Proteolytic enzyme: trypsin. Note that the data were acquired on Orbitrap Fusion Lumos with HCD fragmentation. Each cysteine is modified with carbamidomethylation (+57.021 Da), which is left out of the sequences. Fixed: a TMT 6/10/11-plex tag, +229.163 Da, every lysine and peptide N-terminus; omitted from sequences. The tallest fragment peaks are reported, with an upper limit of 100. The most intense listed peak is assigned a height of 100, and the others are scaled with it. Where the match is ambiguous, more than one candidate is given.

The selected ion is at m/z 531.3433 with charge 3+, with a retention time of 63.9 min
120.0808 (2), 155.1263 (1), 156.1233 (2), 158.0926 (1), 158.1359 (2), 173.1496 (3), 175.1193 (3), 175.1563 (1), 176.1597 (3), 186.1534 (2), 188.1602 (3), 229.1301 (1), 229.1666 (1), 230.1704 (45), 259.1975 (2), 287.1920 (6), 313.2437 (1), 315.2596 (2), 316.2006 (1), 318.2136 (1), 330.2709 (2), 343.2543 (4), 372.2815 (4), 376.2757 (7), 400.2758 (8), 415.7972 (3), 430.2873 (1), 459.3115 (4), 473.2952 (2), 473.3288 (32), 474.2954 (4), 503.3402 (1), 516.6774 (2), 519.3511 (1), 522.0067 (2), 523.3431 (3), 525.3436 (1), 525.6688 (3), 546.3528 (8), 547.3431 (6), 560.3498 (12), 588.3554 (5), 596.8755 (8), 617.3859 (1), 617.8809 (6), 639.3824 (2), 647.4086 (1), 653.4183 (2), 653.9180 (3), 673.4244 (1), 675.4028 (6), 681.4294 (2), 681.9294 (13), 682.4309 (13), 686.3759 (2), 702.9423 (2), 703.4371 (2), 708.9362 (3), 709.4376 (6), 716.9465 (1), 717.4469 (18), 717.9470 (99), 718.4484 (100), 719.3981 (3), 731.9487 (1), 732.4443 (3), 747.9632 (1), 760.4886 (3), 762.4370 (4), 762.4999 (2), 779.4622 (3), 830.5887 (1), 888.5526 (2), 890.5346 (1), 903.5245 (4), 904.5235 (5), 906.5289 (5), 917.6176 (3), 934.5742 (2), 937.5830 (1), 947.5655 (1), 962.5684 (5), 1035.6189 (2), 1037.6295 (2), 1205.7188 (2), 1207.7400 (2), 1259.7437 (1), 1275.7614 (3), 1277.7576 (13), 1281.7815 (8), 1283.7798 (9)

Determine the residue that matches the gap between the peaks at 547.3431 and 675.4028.
The two peaks differ by 128.0597; this matches glutamine (Q), residue mass 128.0586.

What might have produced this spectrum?
* GLFQSKPK - 99%

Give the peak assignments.
- y1, 376.2757
- y2, 473.3288
- y3, 830.5887
- y3++, 415.7972
- y4, 917.6176
- y4++, 459.3115
- y5++, 523.3431
- y6++, 596.8755
- y7++, 653.4183
- b1, 287.1920
- b2, 400.2758
- b3, 547.3431
- b4, 675.4028
- b5, 762.4370
- b6++, 560.3498
- a1, 259.1975
- a2, 372.2815
- a3, 519.3511
- a4, 647.4086
- p-H2O+++, 525.3436
- p-NH3+++, 525.6688
- immonium F, 120.0808
- tag ion, 230.1704
- y7++ iso1, 653.9180

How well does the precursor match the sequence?
That is an error of +0.9 ppm, since the calculated m/z is 531.3428.

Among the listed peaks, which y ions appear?
y1, y2, y3, y4, y5, y6 and y7.

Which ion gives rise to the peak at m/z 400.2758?
Peak m/z 400.2758 -> b2: the first 2 residues (GL), charge 1+.